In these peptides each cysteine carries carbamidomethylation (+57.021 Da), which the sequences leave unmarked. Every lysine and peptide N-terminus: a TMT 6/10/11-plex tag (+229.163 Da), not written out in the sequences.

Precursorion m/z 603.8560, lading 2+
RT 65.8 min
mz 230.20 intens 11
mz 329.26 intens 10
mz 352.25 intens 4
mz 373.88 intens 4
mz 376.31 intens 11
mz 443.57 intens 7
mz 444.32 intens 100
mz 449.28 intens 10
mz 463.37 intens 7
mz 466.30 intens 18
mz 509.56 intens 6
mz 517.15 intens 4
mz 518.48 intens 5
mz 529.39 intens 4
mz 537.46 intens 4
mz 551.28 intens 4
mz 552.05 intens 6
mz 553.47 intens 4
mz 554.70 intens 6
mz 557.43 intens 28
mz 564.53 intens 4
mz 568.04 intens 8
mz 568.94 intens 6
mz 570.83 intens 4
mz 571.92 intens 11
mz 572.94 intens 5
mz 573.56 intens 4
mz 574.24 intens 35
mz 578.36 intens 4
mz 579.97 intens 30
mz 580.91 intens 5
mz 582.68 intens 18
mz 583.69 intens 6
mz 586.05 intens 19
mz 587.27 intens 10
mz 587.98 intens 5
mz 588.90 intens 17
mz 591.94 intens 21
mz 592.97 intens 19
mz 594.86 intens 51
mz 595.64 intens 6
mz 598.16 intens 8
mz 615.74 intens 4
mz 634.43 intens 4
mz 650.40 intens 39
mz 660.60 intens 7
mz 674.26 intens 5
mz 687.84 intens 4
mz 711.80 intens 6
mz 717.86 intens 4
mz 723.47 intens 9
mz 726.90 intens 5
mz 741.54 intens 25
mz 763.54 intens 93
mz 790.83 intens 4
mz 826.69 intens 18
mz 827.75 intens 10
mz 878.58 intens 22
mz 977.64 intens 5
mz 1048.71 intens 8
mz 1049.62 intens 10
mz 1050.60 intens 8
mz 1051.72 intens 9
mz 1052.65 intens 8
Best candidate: VDIPSPPPR, very strong
Backbone bonds with an ion: 5 of 8
Annotation:
y4: 466.30
y5 +S: 553.47
y6 +P: 650.40
y7 +I: 763.54
y8 +D: 878.58
b1 +V: 329.26
b2 +D: 444.32
b3 +I: 557.43
b5 +PS: 741.54
y3-NH3: 352.25
y4-NH3: 449.28
b5-H2O: 723.47
a3: 529.39
parent-H2O++: 594.86

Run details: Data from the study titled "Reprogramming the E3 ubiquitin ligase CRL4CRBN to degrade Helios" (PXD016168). Sample origin: Homo sapiens. Sample details: run type: fraction series; strain: Jurkat; material: cells; health: T-cell acute lymphoblastic leukemia cell line; time: 4 hours; tmt channels: vehicle (DMSO) x3, ALV1 1 µM, ALV2 1 µM; fraction: 20. Proteins were digested with trypsin. Recorded with CID fragmentation (instrument: Orbitrap Fusion Lumos). Fragment tolerance: 0.5 m/z.